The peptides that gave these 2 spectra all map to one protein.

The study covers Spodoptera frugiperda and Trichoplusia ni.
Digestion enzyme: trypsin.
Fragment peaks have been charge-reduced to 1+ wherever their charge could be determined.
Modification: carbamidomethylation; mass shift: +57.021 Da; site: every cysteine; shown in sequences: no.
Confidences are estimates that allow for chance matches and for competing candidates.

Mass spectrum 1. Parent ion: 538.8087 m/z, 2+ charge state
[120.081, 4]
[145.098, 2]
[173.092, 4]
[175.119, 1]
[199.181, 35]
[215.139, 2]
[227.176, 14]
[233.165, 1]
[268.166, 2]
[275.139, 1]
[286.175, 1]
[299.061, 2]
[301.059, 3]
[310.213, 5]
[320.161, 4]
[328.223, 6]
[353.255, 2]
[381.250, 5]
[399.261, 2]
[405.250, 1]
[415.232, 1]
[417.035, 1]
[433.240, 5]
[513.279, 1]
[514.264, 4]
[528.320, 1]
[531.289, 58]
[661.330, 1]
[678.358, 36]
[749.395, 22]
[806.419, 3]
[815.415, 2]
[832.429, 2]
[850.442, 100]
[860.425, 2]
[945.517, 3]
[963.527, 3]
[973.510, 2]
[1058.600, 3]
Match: LITAFPTTGR [0.99]
Assigned peaks:
[120.081, 4] [imm F]
[145.098, 2] [internal-TA-CO]
[173.092, 4] [internal-TA]
[175.119, 1] [y1]
[199.181, 35] [a2]
[215.139, 2] [internal-IT]
[227.176, 14] [b2]
[233.165, 1] [?]
[268.166, 2] [internal-ITA-H2O]
[275.139, 1] [?]
[286.175, 1] [internal-ITA]
[299.061, 2] [?]
[301.059, 3] [?]
[310.213, 5] [b3-H2O]
[320.161, 4] [internal-TAF]
[328.223, 6] [b3]
[353.255, 2] [?]
[381.250, 5] [b4-H2O]
[399.261, 2] [b4]
[405.250, 1] [?]
[415.232, 1] [?]
[417.035, 1] [?]
[433.240, 5] [?]
[513.279, 1] [y5-H2O]
[514.264, 4] [y5-NH3]
[528.320, 1] [b5-H2O]
[531.289, 58] [y5]
[661.330, 1] [y6-NH3]
[678.358, 36] [y6]
[749.395, 22] [y7]
[806.419, 3] [?]
[815.415, 2] [?]
[832.429, 2] [y8-H2O]
[850.442, 100] [y8]
[860.425, 2] [?]
[945.517, 3] [y9-H2O]
[963.527, 3] [y9]
[973.510, 2] [?]
[1058.600, 3] [?]

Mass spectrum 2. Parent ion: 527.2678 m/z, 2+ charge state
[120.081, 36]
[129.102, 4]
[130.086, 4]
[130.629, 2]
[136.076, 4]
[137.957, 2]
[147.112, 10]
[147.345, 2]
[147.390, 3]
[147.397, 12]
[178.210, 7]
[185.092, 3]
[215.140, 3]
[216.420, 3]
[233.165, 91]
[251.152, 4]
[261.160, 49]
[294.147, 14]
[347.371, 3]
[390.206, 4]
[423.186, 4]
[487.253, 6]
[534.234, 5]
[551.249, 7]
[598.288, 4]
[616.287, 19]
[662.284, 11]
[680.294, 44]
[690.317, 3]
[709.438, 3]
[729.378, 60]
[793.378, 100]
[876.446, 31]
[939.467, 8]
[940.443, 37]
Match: IFIEQEM[+15.9949]K [0.99]
Assigned peaks:
[120.081, 36] [imm F]
[129.102, 4] [y1-H2O]
[130.086, 4] [y1-NH3]
[130.629, 2] [?]
[136.076, 4] [?]
[137.957, 2] [?]
[147.112, 10] [y1]
[147.345, 2] [?]
[147.390, 3] [?]
[147.397, 12] [?]
[178.210, 7] [?]
[185.092, 3] [?]
[215.140, 3] [?]
[216.420, 3] [?]
[233.165, 91] [a2]
[251.152, 4] [?]
[261.160, 49] [b2]
[294.147, 14] [y2]
[347.371, 3] [?]
[390.206, 4] [?]
[423.186, 4] [y3]
[487.253, 6] [y4-CH4SO]
[534.234, 5] [?]
[551.249, 7] [y4]
[598.288, 4] [?]
[616.287, 19] [?]
[662.284, 11] [y5-H2O]
[680.294, 44] [y5]
[690.317, 3] [?]
[709.438, 3] [?]
[729.378, 60] [y6-CH4SO]
[793.378, 100] [y6]
[876.446, 31] [y7-CH4SO]
[939.467, 8] [?]
[940.443, 37] [y7]

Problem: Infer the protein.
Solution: Protein suppressor of forked (LOC113502731, A0A7E5WIN8, Trichoplusia ni).

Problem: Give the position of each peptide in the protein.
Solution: LITAFPTTGR (56-65), IFIEQEMK (69-76).

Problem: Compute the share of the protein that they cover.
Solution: They account for 18 of the protein's 727 residues (2%).